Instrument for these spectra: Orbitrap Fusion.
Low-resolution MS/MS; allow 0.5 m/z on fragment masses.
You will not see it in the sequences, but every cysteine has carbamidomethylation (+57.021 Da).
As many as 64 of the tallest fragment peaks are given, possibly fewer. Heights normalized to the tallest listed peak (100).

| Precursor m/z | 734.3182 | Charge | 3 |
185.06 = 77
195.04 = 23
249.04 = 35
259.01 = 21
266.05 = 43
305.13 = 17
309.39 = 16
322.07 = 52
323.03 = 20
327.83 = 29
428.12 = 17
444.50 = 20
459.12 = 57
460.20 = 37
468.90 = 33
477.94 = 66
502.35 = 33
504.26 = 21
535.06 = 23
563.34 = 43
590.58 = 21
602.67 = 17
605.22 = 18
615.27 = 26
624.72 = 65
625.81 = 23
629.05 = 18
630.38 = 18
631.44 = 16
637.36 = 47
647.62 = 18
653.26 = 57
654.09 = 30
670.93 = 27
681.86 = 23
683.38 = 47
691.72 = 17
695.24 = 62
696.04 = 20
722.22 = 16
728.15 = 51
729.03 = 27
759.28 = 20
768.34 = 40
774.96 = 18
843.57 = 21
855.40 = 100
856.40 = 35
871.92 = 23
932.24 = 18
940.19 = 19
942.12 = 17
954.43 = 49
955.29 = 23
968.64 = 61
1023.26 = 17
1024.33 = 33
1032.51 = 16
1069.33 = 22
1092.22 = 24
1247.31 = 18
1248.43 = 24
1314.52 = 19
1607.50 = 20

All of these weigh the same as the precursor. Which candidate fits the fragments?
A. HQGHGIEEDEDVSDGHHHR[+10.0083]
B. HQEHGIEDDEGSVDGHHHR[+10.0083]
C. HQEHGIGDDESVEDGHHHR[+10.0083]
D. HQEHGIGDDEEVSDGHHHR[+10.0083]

A, namely HQGHGIEEDEDVSDGHHHR[+10.0083]. Match counts for b and y ions: 27 for A, 15 for B, 13 for C and 19 for D.

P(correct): 0.99
Peak identities:
185.06: y1
322.07: y2
459.12: y3
653.26: y5
768.34: y6
855.40: y7
428.12: y7++
954.43: y8
477.94: y8++
1069.33: y9
535.06: y9++
722.22: y12++
968.64: y17++
1032.51: y18++
266.05: b2
259.01: b5++
630.38: b6
759.28: b7
502.35: b9++
1247.31: b11
624.72: b11++
774.96: b14++
871.92: b16++
249.04: b2-NH3
615.27: b11-H2O++
305.13: y2-NH3 or b3-H2O
940.19: y16++ or b17++
654.09: y5 iso1
856.40: y7 iso1
955.29: y8 iso1